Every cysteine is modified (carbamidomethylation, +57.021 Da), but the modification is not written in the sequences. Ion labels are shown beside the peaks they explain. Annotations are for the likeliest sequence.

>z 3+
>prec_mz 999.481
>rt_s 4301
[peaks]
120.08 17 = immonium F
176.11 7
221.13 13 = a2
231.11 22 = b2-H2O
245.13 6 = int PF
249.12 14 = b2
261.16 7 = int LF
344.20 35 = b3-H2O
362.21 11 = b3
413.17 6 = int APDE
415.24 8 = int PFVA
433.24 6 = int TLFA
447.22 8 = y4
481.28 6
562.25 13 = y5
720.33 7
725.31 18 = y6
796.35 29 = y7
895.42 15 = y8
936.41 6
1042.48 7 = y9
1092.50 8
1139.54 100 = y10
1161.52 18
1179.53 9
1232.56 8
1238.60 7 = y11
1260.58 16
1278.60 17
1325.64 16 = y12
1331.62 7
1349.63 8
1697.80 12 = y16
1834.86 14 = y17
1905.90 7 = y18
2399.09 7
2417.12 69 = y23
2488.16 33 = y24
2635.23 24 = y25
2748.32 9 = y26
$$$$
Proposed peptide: FTLFAPDEAVAHGDTVSVPFVAYDQN(+0.98)GK (85%) / FTLFAPDEAVAHGDTVSVPFVAYDQ(+0.98)NGK (5%)
The peaks do not settle the modification site.
Modified residues: deamidation on N26; Calculated mass: 2995.4240 Da; Bond coverage: 16 of 27; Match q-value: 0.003; Neutral mass: 2995.421 Da; Order taken from the database: F1-T2, P6-V10, G13-V16, Q25-K28

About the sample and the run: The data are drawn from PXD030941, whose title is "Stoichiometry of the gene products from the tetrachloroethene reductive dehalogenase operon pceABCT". Sonication lysis, ultracentrifugation into soluble and membrane fractions, RapiGest, reduction/alkylation, Trypsin/LysC digestion, C18 stage tip; nanoLC C18 150 min gradient on Orbitrap Exploris 480, DDA top10 HCD. Protease for the digest: trypsin. The instrument was Orbitrap Exploris 480.